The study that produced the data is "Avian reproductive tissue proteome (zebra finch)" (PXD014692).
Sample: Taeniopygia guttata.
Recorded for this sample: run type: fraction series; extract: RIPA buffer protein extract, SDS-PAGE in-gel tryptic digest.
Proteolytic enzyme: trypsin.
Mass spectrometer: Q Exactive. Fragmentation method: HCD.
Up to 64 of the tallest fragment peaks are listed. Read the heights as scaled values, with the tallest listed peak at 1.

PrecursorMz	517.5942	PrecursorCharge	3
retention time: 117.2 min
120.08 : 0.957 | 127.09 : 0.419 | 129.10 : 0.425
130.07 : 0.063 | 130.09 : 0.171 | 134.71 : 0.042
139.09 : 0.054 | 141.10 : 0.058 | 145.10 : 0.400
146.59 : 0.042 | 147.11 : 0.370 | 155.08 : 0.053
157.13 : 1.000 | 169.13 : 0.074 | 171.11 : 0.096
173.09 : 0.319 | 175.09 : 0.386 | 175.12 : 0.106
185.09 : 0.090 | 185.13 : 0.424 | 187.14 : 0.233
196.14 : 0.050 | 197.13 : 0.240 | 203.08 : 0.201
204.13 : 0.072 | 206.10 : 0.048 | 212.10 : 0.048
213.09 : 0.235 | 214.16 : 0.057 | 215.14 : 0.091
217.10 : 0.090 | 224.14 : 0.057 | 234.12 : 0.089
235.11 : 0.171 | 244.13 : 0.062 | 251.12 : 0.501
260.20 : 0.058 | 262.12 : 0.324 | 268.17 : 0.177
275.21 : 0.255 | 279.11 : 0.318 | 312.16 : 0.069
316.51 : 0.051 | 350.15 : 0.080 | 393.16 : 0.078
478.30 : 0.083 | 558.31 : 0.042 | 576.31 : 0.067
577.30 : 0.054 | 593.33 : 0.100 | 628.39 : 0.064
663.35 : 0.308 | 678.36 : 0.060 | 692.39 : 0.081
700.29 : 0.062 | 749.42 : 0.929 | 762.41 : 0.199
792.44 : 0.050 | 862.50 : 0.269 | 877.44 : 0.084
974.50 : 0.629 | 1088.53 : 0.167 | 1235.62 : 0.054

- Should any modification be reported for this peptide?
  No, none.

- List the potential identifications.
  LAMFNPDVSWDKK (0.99)

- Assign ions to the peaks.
  147.11 [y1], 275.21 [y2], 576.31 [y4], 663.35 [y5], 762.41 [y6], 877.44 [y7], 974.50 [y8], 1088.53 [y9], 1235.62 [y10], 185.13 [b2], 129.10 [y1-H2O], 130.09 [y1-NH3], 558.31 [y4-H2O], 157.13 [a2], 312.16 [internal PDV], 350.15 [internal AMF], 393.16 [internal MFN], 700.29 [internal PDVSWD], 120.08 [immonium F]

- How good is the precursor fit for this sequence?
  The error is +0.6 ppm, given a calculated m/z of 517.5939.

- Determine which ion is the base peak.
  What appears at m/z 157.13 is a2, namely the first 2 residues (LA), charge 1+, minus CO.

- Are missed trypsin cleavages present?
  Number missed: 1, directly after K12.

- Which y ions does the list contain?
  y1, y2, y4, y5, y6, y7, y8, y9 and y10.